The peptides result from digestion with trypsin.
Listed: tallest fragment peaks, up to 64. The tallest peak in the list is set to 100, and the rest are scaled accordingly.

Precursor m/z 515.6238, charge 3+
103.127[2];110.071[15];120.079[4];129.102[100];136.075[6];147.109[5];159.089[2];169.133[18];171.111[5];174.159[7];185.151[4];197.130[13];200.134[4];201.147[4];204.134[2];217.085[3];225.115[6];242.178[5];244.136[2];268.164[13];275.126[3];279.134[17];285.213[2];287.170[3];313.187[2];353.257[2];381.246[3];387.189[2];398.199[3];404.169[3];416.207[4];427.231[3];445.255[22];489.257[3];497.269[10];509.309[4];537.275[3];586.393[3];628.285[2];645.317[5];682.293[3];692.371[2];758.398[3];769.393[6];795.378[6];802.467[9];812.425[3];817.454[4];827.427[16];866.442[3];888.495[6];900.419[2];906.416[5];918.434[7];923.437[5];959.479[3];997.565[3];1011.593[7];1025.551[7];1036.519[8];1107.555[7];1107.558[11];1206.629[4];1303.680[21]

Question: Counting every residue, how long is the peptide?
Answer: Its length is 13 residues.

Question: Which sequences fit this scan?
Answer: IKPVALQIEHHPY, probability 0.99

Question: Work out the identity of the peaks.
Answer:
- 110.071: imm. H
- 136.075: imm. Y
- 268.164: PVA internal
- 279.134: y2
- 313.187: ALQ internal
- 404.169: EHH internal
- 509.309: PVALQ internal
- 682.293: y5
- 795.378: y6
- 906.416: y7-NH3
- 923.437: y7
- 1036.519: y8
- 1107.558: y9
- 1206.629: y10
- 1303.680: y11

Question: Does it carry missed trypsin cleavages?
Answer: No, none.

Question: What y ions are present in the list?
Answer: y2, y5, y6, y7, y8, y9, y10 and y11.

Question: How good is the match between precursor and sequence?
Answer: The calculated value is m/z 515.6243, and the resulting error is -1.0 ppm.

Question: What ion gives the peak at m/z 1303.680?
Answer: m/z 1303.680 is assigned as y11, that is, the last 11 residues (PVALQIEHHPY), charge 1+.